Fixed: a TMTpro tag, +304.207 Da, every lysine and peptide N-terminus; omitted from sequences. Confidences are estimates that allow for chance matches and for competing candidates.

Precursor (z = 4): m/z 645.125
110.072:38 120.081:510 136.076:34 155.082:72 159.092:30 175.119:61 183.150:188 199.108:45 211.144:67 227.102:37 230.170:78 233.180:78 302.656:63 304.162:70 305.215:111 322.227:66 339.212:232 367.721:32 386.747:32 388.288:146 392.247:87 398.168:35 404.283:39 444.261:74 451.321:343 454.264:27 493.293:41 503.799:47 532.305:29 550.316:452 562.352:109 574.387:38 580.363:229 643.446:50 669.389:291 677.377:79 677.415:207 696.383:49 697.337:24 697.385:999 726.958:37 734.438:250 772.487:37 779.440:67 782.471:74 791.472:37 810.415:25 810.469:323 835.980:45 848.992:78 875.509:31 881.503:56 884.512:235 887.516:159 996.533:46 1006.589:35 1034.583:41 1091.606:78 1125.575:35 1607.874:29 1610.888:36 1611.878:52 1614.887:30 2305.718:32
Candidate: STGFIPIKEDFGPEK (near certain, 99%)
Modifications: only the fixed ones
Intensity explained: 81%
Cleavages seen: 14 of 14
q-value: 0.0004
From protein: Microtubule-associated protein 1B (Map1b, P14873)
Measured neutral mass: 2576.471 Da
Residues whose order the peaks leave open: none
Peak assignments: 120.081 is imm. F; 155.082 is internal GP; 183.150 is internal IP-CO; 199.108 is internal PE-CO; 211.144 is internal IP; 227.102 is internal PE; 305.215 is whole tag; 339.212 is y3++; 367.721 is y4++; 392.247 is b1; 451.321 is y1; 493.293 is b2; 532.305 is b3-H2O; 550.316 is b3; 562.352 is y2-H2O; 580.363 is y2; 643.446 is internal PIK; 669.389 is a4; 677.377 is internal KED; 677.415 is y3; 697.385 is b4; 726.958 is b8++; 734.438 is y4; 772.487 is internal PIKE; 779.440 is y8++; 782.471 is b9-H2O++; 791.472 is b9++; 810.469 is b5; 835.980 is y9++; 848.992 is b10++; 875.509 is y10-H2O++; 881.503 is y5; 884.512 is y10++; 887.516 is internal PIKED; 996.533 is y6; 1034.583 is y13-NH3++; 1125.575 is y7

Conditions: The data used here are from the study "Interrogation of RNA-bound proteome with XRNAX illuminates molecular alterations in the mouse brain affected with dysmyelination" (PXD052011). Source species: Mus musculus. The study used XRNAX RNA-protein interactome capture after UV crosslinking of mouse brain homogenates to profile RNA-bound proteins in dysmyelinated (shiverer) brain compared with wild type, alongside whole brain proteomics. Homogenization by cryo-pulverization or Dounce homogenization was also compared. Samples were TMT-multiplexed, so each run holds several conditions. Sample conditions: material: whole brain. Protease: trypsin. The fragmentation method was HCD, and the measurements were made on Q Exactive HF-X.